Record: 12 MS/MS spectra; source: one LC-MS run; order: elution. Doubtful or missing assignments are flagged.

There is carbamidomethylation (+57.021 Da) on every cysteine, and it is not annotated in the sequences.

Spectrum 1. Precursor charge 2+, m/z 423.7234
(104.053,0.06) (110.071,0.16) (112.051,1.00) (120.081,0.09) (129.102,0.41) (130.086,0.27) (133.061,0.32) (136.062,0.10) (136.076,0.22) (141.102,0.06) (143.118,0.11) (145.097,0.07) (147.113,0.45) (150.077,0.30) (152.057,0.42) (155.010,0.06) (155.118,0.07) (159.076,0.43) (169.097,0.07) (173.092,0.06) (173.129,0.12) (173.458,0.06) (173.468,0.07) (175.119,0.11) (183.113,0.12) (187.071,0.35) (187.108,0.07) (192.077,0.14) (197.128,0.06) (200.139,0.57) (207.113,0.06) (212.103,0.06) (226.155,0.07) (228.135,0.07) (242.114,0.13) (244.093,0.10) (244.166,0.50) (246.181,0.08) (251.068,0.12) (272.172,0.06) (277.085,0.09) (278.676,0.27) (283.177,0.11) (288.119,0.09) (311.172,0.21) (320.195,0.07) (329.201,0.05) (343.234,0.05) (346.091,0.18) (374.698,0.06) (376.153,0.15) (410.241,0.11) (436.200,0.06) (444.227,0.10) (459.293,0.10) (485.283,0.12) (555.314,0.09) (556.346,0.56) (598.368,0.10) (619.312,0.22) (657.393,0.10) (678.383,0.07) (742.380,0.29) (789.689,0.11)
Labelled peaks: 147.113 = y1, 244.166 = y2, 343.234 = y3, 619.312 = y5, 228.135 = b2, 129.102 = y1-H2O, 130.086 = y1-NH3, 226.155 = y2-H2O, 555.314 = y5-CH4SO, 311.172 = b3-CH4SO, 200.139 = a2, 104.053 = immonium M
Possible sequences:
- NIM(ox)EVPK 0.98
Bond coverage: 4 of 6
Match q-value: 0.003

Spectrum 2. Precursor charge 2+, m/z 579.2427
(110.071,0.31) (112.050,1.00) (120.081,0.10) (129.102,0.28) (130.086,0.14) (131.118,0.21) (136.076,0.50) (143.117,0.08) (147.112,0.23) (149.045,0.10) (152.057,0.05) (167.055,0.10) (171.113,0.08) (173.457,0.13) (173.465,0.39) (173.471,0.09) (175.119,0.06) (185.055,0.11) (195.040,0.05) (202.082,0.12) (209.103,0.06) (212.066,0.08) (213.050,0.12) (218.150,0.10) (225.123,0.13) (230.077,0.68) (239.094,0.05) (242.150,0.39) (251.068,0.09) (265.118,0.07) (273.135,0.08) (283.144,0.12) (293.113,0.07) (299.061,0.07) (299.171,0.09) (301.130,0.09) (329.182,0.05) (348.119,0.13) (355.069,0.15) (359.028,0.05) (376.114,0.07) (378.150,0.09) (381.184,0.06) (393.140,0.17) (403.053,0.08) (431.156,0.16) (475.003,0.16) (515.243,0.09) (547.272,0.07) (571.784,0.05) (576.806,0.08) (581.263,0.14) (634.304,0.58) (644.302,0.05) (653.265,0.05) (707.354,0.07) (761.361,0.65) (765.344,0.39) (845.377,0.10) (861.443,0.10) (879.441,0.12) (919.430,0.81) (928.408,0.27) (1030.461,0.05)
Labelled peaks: 147.112 = y1, 218.150 = y2, 547.272 = y5, 634.304 = y6, 928.408 = y8, 230.077 = b2, 129.102 = y1-H2O, 130.086 = y1-NH3, 329.182 = y3-H2O, 212.066 = b2-H2O, 213.050 = b2-NH3, 202.082 = a2, 120.081 = immonium F
Possible sequences:
- DNFM(ox)SAEEAK 0.98
Bond coverage: 5 of 9
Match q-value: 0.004

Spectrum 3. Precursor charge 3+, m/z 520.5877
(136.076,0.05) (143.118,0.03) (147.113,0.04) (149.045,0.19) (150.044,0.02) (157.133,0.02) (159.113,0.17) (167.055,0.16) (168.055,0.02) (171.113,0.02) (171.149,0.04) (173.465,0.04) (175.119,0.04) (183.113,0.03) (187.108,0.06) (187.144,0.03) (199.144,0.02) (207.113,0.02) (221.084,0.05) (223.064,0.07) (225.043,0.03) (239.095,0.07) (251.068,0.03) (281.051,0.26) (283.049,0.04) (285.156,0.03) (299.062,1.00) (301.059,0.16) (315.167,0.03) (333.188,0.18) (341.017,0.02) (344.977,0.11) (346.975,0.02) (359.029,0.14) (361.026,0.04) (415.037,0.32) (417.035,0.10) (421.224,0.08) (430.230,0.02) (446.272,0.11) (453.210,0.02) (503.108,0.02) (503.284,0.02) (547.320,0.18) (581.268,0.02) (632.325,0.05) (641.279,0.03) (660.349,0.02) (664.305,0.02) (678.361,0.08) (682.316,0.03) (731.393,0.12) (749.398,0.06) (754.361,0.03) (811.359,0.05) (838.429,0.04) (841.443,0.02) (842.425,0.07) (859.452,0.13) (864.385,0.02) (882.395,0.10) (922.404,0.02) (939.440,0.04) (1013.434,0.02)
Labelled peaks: 175.119 = y1, 333.188 = y3, 446.272 = y4, 547.320 = y5, 678.361 = y6, 749.398 = y7, 453.210 = b4, 581.268 = b5, 682.316 = b6, 811.359 = b7, 882.395 = b8, 1013.434 = b9, 660.349 = y6-H2O, 731.393 = y7-H2O, 183.113 = b2-H2O, 664.305 = b6-H2O, 864.385 = b8-H2O
Possible sequences:
- VTHDQTEAMTLGTR 0.99
Bond coverage: 9 of 13
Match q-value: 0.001

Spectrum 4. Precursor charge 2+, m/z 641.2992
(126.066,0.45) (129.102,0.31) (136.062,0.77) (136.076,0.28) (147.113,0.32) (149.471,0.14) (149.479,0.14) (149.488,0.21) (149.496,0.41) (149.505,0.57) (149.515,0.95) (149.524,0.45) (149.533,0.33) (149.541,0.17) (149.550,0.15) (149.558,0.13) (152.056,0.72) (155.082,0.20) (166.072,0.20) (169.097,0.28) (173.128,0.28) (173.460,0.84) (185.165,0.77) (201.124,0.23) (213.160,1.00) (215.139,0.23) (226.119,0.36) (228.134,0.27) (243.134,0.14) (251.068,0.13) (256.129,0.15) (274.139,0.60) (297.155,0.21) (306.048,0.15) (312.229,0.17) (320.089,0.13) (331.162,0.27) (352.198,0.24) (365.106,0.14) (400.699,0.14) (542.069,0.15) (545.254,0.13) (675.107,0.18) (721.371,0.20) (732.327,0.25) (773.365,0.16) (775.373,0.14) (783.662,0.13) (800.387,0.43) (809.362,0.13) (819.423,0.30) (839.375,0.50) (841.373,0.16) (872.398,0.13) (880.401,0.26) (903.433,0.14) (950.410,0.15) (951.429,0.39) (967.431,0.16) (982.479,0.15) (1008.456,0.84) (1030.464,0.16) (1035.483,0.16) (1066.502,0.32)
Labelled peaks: 274.139 = y3, 331.162 = y4, 215.139 = b2, 352.198 = b3, 809.362 = b7, 880.401 = b8, 951.429 = b9, 1008.456 = b10, 256.129 = y3-H2O
Possible sequences:
- TLHPDNMAAGPAS 0.99
Bond coverage: 6 of 12
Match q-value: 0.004

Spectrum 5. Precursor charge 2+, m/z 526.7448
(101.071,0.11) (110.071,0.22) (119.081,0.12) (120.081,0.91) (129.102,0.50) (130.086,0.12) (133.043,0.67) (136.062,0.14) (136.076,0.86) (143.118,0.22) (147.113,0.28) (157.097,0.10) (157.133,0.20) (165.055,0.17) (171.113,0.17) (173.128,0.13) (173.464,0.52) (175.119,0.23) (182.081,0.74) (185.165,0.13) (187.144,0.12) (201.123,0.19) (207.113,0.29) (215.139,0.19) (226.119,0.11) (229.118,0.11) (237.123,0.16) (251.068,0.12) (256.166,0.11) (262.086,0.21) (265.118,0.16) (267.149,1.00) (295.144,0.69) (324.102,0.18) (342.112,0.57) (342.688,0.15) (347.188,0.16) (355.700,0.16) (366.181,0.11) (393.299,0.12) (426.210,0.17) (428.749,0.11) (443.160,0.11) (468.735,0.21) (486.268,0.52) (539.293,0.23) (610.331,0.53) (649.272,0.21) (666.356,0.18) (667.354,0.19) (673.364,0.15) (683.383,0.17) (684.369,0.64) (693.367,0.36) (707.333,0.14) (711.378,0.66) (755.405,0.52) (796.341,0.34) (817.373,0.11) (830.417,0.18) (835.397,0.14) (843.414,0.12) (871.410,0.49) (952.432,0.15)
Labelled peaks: 182.081 = y1, 342.112 = y2, 443.160 = y3, 426.210 = b4, 539.293 = b5, 610.331 = b6, 711.378 = b7, 871.410 = b8, 324.102 = y2-H2O, 693.367 = b7-H2O, 347.188 = b7-H2O++, 683.383 = a7, 843.414 = a8, 133.043 = immonium C(cam), 136.076 = immonium Y
Possible sequences:
- RPGDIATCY 0.99
Bond coverage: 5 of 8
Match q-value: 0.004

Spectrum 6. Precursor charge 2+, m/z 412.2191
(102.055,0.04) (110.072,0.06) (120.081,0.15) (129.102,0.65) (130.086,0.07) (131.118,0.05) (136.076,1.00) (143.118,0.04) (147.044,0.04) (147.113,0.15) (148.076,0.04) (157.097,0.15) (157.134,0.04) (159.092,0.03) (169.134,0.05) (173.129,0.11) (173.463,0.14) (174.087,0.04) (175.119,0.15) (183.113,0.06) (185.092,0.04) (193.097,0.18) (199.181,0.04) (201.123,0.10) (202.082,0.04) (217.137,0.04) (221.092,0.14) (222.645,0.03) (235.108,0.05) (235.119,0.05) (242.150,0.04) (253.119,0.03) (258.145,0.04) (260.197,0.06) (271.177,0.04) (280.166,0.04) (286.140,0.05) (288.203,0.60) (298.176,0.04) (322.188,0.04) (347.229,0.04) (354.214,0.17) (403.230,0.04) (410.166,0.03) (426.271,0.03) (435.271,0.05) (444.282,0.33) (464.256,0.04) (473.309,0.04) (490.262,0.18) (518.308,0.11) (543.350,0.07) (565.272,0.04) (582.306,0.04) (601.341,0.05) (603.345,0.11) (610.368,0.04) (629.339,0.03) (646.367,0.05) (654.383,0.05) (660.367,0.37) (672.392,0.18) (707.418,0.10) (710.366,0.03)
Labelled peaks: 175.119 = y1, 288.203 = y2, 403.230 = y3, 490.262 = y4, 603.345 = y5, 660.367 = y6, 221.092 = b2, 271.177 = y2-NH3, 193.097 = a2, 173.129 = internal IS-CO, 183.113 = internal IS-H2O, 201.123 = internal IS, 258.145 = internal GIS, 136.076 = immonium Y
Possible sequences:
- YGISDIR 0.98
Bond coverage: 6 of 6
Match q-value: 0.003

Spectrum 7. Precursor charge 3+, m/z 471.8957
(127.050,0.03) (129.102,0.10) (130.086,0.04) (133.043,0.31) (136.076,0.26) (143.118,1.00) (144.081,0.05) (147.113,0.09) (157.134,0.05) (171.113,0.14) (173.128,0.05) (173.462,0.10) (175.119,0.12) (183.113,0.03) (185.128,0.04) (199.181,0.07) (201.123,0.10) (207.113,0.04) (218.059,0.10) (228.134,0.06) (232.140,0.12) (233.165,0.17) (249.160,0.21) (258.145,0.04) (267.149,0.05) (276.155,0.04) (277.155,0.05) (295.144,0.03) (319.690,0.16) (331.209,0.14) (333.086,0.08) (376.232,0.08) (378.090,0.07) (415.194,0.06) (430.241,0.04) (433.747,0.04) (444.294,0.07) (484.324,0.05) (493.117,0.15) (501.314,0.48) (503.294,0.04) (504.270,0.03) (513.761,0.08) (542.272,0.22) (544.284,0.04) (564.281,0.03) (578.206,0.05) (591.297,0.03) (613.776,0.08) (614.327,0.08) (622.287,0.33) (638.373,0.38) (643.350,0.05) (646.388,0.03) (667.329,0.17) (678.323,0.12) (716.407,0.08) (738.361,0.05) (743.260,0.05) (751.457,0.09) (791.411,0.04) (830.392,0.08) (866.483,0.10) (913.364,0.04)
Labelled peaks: no assignments
Possible sequences: no reliable match

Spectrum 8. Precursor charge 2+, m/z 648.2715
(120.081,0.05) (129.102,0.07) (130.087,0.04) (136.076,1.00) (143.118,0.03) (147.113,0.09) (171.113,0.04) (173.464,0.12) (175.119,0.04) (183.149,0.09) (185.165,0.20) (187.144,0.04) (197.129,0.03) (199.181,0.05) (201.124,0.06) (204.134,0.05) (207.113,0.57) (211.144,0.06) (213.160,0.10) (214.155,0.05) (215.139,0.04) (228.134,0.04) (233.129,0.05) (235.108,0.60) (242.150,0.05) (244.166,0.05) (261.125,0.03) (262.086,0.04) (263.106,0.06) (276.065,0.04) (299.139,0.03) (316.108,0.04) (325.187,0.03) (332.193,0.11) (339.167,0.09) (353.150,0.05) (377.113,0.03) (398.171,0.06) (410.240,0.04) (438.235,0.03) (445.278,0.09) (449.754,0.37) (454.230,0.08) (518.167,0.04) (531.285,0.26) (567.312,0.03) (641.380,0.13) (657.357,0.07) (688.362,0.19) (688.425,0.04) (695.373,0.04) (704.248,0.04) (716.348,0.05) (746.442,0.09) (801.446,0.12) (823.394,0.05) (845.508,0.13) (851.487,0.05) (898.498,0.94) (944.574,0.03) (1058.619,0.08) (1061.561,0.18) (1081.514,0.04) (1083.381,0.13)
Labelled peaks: 316.108 = y2, 518.167 = y4, 704.248 = y5, 1083.381 = y8, 213.160 = b2, 185.165 = a2, 136.076 = immonium Y
Possible sequences:
- VLDTYWSDHC 0.15
- VIDTYWSDHC 0.15
These differ only by I and L, which have the same mass.

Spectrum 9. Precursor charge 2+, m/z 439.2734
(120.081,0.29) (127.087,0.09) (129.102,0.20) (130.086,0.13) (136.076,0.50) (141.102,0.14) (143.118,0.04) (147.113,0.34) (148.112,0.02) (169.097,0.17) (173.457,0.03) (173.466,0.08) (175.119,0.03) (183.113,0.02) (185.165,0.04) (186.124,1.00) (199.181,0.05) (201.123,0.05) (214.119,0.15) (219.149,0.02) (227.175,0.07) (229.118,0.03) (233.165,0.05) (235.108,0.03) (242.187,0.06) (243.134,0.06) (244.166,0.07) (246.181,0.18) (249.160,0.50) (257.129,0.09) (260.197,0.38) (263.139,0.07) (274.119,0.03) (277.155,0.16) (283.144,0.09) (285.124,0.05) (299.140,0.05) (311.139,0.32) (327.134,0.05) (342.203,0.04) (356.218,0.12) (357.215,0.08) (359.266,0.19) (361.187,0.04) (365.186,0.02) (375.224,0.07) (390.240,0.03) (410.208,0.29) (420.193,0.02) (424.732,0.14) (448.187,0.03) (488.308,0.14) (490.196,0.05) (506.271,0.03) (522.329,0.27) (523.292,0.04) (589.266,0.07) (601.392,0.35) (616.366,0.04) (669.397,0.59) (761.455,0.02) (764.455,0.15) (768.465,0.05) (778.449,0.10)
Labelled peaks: 147.113 = y1, 246.181 = y2, 375.224 = y3, 488.308 = y4, 601.392 = y5, 277.155 = b2, 390.240 = b3, 129.102 = y1-H2O, 130.086 = y1-NH3, 357.215 = y3-H2O, 249.160 = a2, 342.203 = internal IEV, 356.218 = internal IIE, 136.076 = immonium Y
Possible sequences:
- YLIIEVK 0.25
- LYILEVK 0.20
- IYLLEVK 0.20

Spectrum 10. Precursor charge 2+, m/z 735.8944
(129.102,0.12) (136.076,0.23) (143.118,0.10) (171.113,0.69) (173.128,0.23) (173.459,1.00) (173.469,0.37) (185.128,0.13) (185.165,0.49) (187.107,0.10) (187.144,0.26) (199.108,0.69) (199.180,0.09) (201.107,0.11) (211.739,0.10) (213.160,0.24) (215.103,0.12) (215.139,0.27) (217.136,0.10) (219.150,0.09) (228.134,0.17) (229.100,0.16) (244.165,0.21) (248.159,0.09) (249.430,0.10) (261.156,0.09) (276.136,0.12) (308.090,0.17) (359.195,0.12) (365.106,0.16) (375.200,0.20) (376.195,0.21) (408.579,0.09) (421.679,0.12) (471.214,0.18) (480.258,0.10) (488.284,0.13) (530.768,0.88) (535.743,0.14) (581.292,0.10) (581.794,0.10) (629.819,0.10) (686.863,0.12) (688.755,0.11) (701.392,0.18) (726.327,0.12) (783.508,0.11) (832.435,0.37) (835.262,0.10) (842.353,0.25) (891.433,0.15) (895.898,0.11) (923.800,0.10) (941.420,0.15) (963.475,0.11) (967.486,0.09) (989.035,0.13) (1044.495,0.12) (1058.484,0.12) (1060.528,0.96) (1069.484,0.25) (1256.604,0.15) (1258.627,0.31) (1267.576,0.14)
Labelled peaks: 261.156 = y3, 375.200 = y4, 488.284 = y5, 701.392 = y7, 832.435 = y8, 963.475 = y9, 1060.528 = y10, 530.768 = y10++, 581.292 = y11++, 1258.627 = y12, 629.819 = y12++, 213.160 = b2, 129.102 = y1-H2O, 187.107 = y2-NH3, 185.165 = a2, 581.794 = y11++ iso1
Possible sequences:
- VLPTPMMNVINGGK 0.99
Bond coverage: 9 of 13
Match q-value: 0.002

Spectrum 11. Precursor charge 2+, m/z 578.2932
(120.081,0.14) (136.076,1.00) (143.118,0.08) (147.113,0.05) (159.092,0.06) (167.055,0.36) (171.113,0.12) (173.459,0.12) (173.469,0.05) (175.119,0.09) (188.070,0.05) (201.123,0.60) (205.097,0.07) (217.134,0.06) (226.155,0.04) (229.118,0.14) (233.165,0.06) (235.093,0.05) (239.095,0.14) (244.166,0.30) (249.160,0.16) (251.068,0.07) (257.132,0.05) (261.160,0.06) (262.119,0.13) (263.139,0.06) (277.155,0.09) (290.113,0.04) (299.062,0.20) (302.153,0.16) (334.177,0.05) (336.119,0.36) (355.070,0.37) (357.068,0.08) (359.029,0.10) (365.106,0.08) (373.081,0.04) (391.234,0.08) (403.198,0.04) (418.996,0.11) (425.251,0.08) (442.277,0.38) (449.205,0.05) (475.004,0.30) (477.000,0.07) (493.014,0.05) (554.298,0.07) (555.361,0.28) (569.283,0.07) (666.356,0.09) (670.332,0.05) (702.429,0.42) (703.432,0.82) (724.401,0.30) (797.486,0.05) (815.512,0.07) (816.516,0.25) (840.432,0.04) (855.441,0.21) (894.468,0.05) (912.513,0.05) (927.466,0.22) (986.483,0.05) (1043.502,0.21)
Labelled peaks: 205.097 = y1, 262.119 = y2, 569.283 = y5, 670.332 = y6, 840.432 = y8, 927.466 = y9, 229.118 = b2, 894.468 = b9, 201.123 = a2, 159.092 = immonium W
Possible sequences:
- DISGLTHGIGW 0.85
Bond coverage: 6 of 10
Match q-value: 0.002

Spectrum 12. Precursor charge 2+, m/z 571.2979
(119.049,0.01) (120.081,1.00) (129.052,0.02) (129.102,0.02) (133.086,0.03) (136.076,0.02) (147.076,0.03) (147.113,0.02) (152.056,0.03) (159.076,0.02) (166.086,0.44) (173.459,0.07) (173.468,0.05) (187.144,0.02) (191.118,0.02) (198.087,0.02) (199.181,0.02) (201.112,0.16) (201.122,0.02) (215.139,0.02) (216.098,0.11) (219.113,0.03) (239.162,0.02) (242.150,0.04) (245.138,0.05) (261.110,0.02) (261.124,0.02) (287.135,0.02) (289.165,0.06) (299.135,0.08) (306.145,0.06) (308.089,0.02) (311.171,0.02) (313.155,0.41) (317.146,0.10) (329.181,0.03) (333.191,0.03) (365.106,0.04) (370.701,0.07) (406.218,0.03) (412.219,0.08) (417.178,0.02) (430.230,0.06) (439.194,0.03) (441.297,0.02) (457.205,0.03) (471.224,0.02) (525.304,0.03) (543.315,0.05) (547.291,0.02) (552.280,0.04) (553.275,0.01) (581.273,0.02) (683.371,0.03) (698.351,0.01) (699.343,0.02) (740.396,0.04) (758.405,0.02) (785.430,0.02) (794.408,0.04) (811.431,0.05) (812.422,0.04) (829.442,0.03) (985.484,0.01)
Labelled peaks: 166.086 = y1, 313.155 = y2, 471.224 = y4, 216.098 = b2, 317.146 = b3, 430.230 = b4, 543.315 = b5, 758.405 = b7, 829.442 = b8, 581.273 = y5-H2O, 198.087 = b2-H2O, 299.135 = b3-H2O, 412.219 = b4-H2O, 525.304 = b5-H2O, 740.396 = b7-H2O, 811.431 = b8-H2O, 812.422 = b8-NH3, 159.076 = internal SA, 187.144 = internal TI-CO, 191.118 = internal AF-CO, 215.139 = internal TI, 219.113 = internal AF, 242.150 = internal LQ, 287.135 = internal QSA, 306.145 = internal SAF, 311.171 = internal NTI-H2O, 329.181 = internal NTI, 120.081 = immonium F
Possible sequences:
- TNTILQSAFF 0.99
Bond coverage: 8 of 9
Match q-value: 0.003

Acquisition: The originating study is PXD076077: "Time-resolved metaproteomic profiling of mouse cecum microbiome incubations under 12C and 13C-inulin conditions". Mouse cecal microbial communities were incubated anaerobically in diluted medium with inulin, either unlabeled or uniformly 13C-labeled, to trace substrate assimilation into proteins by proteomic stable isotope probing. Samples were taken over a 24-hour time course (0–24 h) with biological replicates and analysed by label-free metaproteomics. Digestion: trypsin. Spectra were recorded on Orbitrap Fusion using HCD fragmentation.